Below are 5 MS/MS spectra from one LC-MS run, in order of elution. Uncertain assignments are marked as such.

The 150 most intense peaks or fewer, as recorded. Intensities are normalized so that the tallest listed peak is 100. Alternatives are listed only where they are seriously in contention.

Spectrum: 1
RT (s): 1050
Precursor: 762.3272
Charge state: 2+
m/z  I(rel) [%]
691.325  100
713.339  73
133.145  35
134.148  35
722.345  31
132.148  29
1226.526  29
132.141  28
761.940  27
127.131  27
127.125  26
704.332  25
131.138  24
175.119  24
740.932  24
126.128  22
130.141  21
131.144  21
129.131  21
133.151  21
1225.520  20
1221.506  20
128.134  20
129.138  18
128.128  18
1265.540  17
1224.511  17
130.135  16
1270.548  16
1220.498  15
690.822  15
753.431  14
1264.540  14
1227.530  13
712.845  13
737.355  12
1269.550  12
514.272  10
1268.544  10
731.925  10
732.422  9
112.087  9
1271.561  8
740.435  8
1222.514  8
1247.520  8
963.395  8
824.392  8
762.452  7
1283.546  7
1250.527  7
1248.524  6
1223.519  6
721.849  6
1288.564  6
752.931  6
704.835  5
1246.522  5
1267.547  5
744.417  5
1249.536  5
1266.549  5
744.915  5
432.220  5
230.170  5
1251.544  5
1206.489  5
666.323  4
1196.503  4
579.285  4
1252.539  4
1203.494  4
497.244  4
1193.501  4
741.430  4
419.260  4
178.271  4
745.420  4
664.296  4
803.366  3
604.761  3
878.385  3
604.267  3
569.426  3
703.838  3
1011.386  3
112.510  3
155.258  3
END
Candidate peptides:
1. (+304.21)-NC(+57.02)SASTS(+79.97)QER	0.75
2. (+304.21)-NC(+57.02)SAST(+79.97)SQER	0.25
The doubt is over which residue is modified.
Peak annotations under the best match:
mz,ion
112.09,Imm-R-NH3
126.13,tag reporter
127.13,tag reporter
127.13,tag reporter
128.13,tag reporter
128.13,tag reporter
129.13,tag reporter
129.14,tag reporter
130.14,tag reporter
130.14,tag reporter
131.14,tag reporter
131.14,tag reporter
132.14,tag reporter
132.15,tag reporter
133.15,tag reporter
133.15,tag reporter
134.15,tag reporter
175.12,y1
419.26,b1
432.22,y3
579.29,b2
666.32,b3
713.34,parent-H3PO4²⁺
737.36,b4
824.39,b5
1220.50,b8
1221.51,b8+i
1222.51,b8+2i
1223.52,b8+3i

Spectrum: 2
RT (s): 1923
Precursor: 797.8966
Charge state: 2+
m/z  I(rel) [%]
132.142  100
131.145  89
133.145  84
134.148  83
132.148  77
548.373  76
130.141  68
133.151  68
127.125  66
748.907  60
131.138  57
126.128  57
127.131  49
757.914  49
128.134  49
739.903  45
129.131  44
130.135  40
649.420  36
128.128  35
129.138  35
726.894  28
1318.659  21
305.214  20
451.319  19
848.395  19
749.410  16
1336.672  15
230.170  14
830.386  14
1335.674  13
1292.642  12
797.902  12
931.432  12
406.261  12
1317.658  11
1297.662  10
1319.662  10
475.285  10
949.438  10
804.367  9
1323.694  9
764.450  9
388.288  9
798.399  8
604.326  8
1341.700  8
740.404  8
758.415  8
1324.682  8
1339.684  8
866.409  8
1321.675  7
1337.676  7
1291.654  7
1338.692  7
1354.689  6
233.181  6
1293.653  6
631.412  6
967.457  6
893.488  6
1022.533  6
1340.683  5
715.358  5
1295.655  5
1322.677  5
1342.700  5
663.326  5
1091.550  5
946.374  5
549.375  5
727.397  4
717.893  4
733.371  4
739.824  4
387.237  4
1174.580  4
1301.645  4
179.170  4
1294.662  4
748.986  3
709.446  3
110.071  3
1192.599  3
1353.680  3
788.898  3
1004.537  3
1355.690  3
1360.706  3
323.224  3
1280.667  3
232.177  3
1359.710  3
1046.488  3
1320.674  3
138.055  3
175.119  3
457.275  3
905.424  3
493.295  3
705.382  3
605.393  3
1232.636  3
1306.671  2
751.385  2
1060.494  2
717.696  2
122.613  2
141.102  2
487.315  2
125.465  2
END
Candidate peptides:
1. (+304.21)-TS(+79.97)EEDTPK(+304.21)	0.99
PTMs: a TMTpro tag on the N-terminus, phosphorylation on S2 and a TMTpro tag on K8; Mass error: +0.1 ppm; Species: Homo sapiens
Peak annotations:
mz,ion
126.13,tag reporter
127.13,tag reporter
127.13,tag reporter
128.13,tag reporter
128.13,tag reporter
129.13,tag reporter
129.14,tag reporter
130.14,tag reporter
130.14,tag reporter
131.14,tag reporter
131.15,tag reporter
132.14,tag reporter
132.15,tag reporter
133.15,tag reporter
133.15,tag reporter
134.15,tag reporter
305.21,whole tag
406.26,b1
451.32,y1
475.29,b2-H3PO4
548.37,y2
549.38,y2+i
604.33,b3-H3PO4
631.41,y3-H2O
649.42,y3
733.37,b4-H3PO4
748.91,parent-H3PO4²⁺
749.41,parent-H3PO4²⁺+i
764.45,y4
788.90,parent-H2O²⁺
797.90,parent²⁺
798.40,parent²⁺+i
848.40,b5-H3PO4
893.49,y5
946.37,b5
949.44,b6-H3PO4
1022.53,y6
1046.49,b7-H3PO4
1091.55,y7-H3PO4

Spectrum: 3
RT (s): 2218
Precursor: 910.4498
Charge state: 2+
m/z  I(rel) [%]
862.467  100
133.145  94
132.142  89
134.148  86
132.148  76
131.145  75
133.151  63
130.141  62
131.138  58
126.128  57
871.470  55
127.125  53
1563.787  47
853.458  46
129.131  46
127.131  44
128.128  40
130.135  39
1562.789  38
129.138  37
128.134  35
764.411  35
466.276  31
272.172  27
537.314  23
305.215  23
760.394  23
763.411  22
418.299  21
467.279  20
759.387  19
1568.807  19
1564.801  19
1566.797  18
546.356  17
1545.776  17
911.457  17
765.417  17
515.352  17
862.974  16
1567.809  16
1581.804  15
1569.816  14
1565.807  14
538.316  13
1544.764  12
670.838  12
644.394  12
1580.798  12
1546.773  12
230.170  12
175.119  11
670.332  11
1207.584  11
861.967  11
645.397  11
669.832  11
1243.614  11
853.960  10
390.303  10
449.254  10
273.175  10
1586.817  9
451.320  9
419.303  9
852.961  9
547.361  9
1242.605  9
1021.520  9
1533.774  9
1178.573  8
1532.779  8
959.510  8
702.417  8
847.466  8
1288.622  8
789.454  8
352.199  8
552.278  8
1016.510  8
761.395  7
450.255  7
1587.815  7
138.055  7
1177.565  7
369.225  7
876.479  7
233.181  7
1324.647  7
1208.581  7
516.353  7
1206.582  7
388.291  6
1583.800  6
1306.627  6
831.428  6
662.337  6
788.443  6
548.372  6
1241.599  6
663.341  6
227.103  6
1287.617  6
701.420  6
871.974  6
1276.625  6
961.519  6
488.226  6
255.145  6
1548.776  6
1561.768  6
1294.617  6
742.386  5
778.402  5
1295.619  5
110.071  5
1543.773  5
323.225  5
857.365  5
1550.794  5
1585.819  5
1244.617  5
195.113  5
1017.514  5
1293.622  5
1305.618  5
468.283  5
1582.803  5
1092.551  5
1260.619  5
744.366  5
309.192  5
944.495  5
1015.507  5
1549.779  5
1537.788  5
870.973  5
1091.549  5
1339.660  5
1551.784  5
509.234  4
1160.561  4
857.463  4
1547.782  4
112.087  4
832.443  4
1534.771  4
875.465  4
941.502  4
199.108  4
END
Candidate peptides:
1. (+304.21)-LQSS(+79.97)QEPEAPPPR	0.55
2. (+304.21)-LQS(+79.97)SQEPEAPPPR	0.45
The doubt is over which residue is modified.
Species: Homo sapiens
Peak annotations under the best match:
mz,ion
112.09,Imm-R-NH3
126.13,tag reporter
127.13,tag reporter
127.13,tag reporter
128.13,tag reporter
128.13,tag reporter
129.13,tag reporter
129.14,tag reporter
130.14,tag reporter
130.14,tag reporter
131.14,tag reporter
131.15,tag reporter
132.14,tag reporter
132.15,tag reporter
133.15,tag reporter
133.15,tag reporter
134.15,tag reporter
175.12,y1
255.15,y2-NH3
272.17,y2
273.18,y2+i
305.22,whole tag
352.20,y3-NH3
369.23,y3
390.30,a1
418.30,b1
419.30,b1+i
449.25,y4-NH3
466.28,y4
467.28,y4+i
468.28,y4+2i
537.31,y5
538.32,y5+i
546.36,b2
547.36,b2+i
702.42,b4-H3PO4
763.41,y7
959.51,b6-H3PO4

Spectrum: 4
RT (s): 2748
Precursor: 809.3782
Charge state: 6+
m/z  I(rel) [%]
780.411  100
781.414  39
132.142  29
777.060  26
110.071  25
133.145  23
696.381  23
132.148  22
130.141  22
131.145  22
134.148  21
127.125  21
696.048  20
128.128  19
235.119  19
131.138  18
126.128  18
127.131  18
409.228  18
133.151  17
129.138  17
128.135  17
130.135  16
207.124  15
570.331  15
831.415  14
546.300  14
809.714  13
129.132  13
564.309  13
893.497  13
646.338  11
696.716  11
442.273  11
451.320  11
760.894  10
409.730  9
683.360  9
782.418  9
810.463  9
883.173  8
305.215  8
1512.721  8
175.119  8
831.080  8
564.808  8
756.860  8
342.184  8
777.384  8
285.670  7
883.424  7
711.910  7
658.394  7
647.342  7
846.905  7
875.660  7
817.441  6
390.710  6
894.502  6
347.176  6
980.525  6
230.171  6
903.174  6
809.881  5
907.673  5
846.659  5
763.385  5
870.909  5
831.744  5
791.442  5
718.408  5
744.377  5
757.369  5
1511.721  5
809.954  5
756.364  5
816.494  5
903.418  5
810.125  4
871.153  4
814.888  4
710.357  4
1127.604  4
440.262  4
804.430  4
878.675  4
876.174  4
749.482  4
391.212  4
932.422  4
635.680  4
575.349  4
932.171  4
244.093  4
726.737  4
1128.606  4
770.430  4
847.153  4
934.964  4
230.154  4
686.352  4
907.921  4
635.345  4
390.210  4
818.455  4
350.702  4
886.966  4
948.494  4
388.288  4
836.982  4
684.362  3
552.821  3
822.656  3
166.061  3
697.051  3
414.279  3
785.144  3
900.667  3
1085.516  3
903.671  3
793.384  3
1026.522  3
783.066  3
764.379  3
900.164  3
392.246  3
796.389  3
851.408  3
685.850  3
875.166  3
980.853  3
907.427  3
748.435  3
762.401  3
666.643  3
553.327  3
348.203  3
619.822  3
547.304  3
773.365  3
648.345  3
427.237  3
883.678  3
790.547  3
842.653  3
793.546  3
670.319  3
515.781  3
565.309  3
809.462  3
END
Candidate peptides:
1. (+304.21)-HQPWQS(+79.97)PERPLSRLS(+79.97)PERSSDSESNENEPHLPHGVSQR	0.25
2. (+304.21)-HQPWQS(+79.97)PERPLSRLSPERSS(+79.97)DSESNENEPHLPHGVSQR	0.05
3. (+304.21)-HQPWQS(+79.97)PERPLS(+79.97)RLSPERSSDSESNENEPHLPHGVSQR	0.05
4. (+304.21)-HQPWQS(+79.97)PERPLSRLSPERS(+79.97)SDSESNENEPHLPHGVSQR	0.05
The doubt is over which residue is modified.
Peak annotations under the best match:
mz,ion
110.07,Imm-H
126.13,tag reporter
127.13,tag reporter
127.13,tag reporter
128.13,tag reporter
128.14,tag reporter
129.13,tag reporter
129.14,tag reporter
130.14,tag reporter
130.14,tag reporter
131.14,tag reporter
131.15,tag reporter
132.14,tag reporter
132.15,tag reporter
133.15,tag reporter
133.15,tag reporter
134.15,tag reporter
175.12,y1
285.67,b2²⁺
305.22,whole tag
342.18,y6²⁺
348.20,internal PHL
390.21,y3
390.71,y7²⁺
391.21,internal PHGV
414.28,a1
427.24,b4²⁺
442.27,b1
515.78,y9²⁺
546.30,y5
547.30,y5+i
564.31,y10²⁺
564.81,y10²⁺+i
565.31,y10²⁺+2i
570.33,b2
619.82,y11-H2O²⁺
683.36,y6
684.36,y6+i
685.85,y12²⁺
686.35,y12²⁺+i
756.86,b9-H2O²⁺
762.40,y7-H2O
763.39,y7-NH3
780.41,y7
781.41,y7+i
782.42,y7+2i
893.50,y8
894.50,y8+i
1127.60,y10
1128.61,y10+i
1512.72,b9-H2O

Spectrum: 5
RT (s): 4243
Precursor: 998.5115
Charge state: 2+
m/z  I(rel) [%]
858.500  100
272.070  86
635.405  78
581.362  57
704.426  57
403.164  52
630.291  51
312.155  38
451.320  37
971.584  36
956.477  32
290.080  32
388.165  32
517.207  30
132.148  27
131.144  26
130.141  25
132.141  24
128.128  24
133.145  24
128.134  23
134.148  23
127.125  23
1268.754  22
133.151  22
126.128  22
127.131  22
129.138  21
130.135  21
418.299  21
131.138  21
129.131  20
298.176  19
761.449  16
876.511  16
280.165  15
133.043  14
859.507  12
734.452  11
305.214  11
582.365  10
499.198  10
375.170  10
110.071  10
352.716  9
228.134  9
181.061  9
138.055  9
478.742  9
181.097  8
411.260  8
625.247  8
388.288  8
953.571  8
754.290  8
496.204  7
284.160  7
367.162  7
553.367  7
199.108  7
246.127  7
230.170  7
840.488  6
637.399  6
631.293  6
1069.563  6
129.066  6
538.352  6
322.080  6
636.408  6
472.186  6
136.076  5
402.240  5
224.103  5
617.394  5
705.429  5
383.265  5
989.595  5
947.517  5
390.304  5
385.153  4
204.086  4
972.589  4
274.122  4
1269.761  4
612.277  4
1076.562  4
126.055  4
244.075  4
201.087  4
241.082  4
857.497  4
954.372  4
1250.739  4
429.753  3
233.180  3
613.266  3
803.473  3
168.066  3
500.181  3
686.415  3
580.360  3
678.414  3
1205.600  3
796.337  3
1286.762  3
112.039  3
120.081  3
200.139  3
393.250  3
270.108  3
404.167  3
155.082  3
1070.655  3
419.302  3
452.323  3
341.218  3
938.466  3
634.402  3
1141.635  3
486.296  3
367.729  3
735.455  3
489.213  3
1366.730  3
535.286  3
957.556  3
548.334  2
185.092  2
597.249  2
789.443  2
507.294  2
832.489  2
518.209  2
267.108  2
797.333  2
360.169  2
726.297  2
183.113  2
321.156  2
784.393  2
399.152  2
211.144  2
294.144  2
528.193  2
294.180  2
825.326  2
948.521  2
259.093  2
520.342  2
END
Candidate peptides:
1. (+42.01)-SC(+57.02)INLPTVLPGS(+79.97)PSK(+304.21)	0.99
PTMs: acetylation on the N-terminus, carbamidomethylation on C2, phosphorylation on S12 and a TMTpro tag on K15; Mass error: +0.6 ppm; Species: Homo sapiens
Peak annotations:
mz,ion
126.13,tag reporter
127.13,tag reporter
127.13,tag reporter
128.13,tag reporter
128.13,tag reporter
129.13,tag reporter
129.14,tag reporter
130.14,tag reporter
130.14,tag reporter
131.14,tag reporter
131.14,tag reporter
132.14,tag reporter
132.15,tag reporter
133.04,Imm-C(cam)
133.15,tag reporter
133.15,tag reporter
134.15,tag reporter
155.08,internal PG
181.10,internal PT-H2O
185.09,internal PS
199.11,internal PT
200.14,internal IN-CO
211.14,internal LP
228.13,internal IN
246.13,internal C(+57.02)I-CO
272.07,b2-H2O
274.12,internal C(+57.02)I
280.17,internal PTV-H2O
290.08,b2
298.18,internal PTV
305.21,whole tag
322.08,internal PGS(+79.97)
341.22,internal INL
375.17,a3
385.15,b3-H2O
388.17,internal C(+57.02)IN
403.16,b3
404.17,b3+i
411.26,internal LPTV
451.32,y1
452.32,y1+i
486.30,y7-H3PO4²⁺
489.21,a4
499.20,b4-H2O
500.18,b4-NH3
517.21,b4
518.21,b4+i
520.34,y2-H2O
535.29,y7²⁺
538.35,y2
612.28,b5-H2O
613.27,b5-NH3
617.39,y3-H2O
630.29,b5
631.29,b5+i
635.41,y3
636.41,y3+i
704.43,y4-H3PO4
705.43,y4-H3PO4+i
761.45,y5-H3PO4
784.39,y4-H2O
858.50,y6-H3PO4
859.51,y6-H3PO4+i
938.47,y6-H2O
956.48,y6
971.58,y7-H3PO4
972.59,y7-H3PO4+i
1069.56,y7
1070.66,y8-H3PO4
1268.75,y10-H3PO4
1269.76,y10-H3PO4+i
1366.73,y10

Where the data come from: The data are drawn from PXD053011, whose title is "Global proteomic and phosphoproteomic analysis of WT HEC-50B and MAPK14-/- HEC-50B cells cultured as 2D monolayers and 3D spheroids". The biological source of the sample is Homo sapiens. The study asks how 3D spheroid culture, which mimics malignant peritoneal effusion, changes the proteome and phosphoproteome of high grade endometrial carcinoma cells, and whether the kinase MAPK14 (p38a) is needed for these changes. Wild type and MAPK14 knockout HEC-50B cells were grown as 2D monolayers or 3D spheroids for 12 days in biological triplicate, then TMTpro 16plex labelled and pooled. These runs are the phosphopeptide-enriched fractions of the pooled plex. The sample: strain: HEC-50B; material: cells; time: 12 days culture; extract: phosphopeptides (Fe-NTA enrichment); mixed conditions: wild type and MAPK14 knockout, 2D monolayer and 3D spheroid; fraction: 4. Digestion was done with trypsin. Which instrument and fragmentation? Orbitrap Exploris 480 and HCD.